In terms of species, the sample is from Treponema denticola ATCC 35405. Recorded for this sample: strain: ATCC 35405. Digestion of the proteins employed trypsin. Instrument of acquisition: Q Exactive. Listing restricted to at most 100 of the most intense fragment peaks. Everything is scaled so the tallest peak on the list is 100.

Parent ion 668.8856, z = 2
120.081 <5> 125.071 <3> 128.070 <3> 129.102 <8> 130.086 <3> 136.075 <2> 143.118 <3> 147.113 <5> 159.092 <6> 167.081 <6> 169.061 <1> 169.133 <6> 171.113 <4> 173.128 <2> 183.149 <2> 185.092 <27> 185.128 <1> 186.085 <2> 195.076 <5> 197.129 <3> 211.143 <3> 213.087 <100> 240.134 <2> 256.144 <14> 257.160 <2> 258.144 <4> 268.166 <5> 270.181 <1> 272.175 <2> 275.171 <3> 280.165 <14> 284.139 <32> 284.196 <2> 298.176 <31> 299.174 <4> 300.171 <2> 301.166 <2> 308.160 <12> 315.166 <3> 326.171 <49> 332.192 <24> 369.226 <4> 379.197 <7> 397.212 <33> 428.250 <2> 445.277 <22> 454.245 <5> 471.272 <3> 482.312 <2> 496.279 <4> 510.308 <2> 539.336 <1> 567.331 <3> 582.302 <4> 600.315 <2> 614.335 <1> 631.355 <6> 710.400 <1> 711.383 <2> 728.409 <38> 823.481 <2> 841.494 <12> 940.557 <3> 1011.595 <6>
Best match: [+26.0157]-EGIAVLPWIGQK [probable]
Precursor mass error: +1.2 ppm; Organism: Treponema denticola; Precursor neutral mass: 1335.757 Da; Stretches of unproven order: E1-G2
Assigned peaks: 128.070 is a1 | 129.102 is y1-H2O | 130.086 is y1-NH3 | 143.118 is internal-GI-CO | 147.113 is y1 | 159.092 is immonium W | 171.113 is internal-GI | 183.149 is internal-LP-CO | 185.092 is a2 | 185.128 is internal-IA | 186.085 is internal-GQ | 195.076 is b2-H2O | 211.143 is internal-LP | 213.087 is b2 | 256.144 is internal-PW-CO | 257.160 is y2-H2O | 258.144 is y2-NH3 | 272.175 is internal-WI-CO | 275.171 is y2 | 284.139 is internal-PW | 284.196 is internal-IAV | 298.176 is a3 | 300.171 is internal-WI | 308.160 is b3-H2O | 315.166 is y3-NH3 | 326.171 is b3 | 332.192 is y3 | 379.197 is b4-H2O | 397.212 is b4 | 428.250 is y4-NH3 | 445.277 is y4 | 454.245 is internal-PWIG | 496.279 is b5 | 510.308 is internal-LPWI | 582.302 is internal-PWIGQ | 614.335 is y5-NH3 | 631.355 is y5 | 711.383 is y6-NH3 | 728.409 is y6 | 841.494 is y7 | 940.557 is y8 | 1011.595 is y9